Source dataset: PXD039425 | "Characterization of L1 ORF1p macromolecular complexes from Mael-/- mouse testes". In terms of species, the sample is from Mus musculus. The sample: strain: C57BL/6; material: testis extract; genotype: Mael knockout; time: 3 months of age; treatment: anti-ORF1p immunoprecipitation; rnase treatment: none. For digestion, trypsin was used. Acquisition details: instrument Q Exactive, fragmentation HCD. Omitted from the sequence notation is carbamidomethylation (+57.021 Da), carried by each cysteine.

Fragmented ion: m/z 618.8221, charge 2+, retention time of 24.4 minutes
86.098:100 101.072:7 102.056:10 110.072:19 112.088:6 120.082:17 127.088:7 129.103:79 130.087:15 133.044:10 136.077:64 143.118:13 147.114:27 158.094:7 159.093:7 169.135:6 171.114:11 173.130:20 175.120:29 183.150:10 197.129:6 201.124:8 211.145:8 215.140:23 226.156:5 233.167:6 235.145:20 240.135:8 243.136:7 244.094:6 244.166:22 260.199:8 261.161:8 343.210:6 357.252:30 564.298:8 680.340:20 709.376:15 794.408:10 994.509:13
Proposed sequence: IEDGISSTLSSK 90%
Modifications: none | Molecular formula: C51H89N13O22 | Monoisotopic mass: 1235.6245 Da | Precursor mass error: +4.1 ppm | Share of listed intensity explained: 41% | Backbone bonds with an ion: 3 of 11 | Neutral mass: 1235.630 Da
Peak identities: 86.098 L/I immonium, 102.056 E immonium, 129.103 y1-18, 130.087 y1-17, 147.114 y1, 215.140 a2, 243.136 b2, 709.376 y7, 994.509 y10